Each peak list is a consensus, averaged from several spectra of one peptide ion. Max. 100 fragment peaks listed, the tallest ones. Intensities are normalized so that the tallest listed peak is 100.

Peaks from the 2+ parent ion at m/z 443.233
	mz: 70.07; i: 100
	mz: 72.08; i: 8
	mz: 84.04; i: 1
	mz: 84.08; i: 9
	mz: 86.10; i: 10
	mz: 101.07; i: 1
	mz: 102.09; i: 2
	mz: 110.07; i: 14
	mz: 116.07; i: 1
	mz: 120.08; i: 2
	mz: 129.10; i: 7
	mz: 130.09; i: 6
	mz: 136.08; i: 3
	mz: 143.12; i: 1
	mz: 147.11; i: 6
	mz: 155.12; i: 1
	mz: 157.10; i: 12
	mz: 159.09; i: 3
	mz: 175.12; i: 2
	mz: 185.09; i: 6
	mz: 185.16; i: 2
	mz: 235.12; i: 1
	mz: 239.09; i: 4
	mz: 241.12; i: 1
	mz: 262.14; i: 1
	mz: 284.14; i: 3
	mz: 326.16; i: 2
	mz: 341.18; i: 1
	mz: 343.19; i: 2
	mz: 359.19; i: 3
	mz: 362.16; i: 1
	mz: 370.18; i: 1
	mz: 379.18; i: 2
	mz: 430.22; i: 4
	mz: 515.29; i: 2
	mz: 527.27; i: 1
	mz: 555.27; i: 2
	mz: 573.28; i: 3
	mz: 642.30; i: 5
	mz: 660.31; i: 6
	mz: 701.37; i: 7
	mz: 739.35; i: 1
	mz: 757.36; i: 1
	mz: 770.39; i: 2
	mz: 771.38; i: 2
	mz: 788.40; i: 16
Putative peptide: PSWRPDK
Estimated probability: 99%
Modified residues: none
Bond coverage: 6 of 6
Protein: Uronate isomerase (uxaC, P0A8G3)
Protein's organism: Escherichia coli
Assigned peaks: immonium P at 70.07 | immonium K-NH3 at 84.08 | y1-H2O+ at 129.10 | y1-NH3+ at 130.09 | y1+ at 147.11 | a2+ at 157.10 | immonium W at 159.09 | b2+ at 185.09 | y2+ at 262.14 | y3-H2O+ at 341.18 | int WR at 343.19 | y3+ at 359.19 | b6++ at 370.18 | int SWR at 430.22 | y4+ at 515.29 | b4+ at 527.27 | int WRPD at 555.27 | y5+ at 701.37 | b6+ at 739.35 | y6-H2O+ at 770.39 | y6-NH3+ at 771.38 | y6+ at 788.40

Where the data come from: The sample comes from Escherichia coli. Precursors were fragmented using HCD.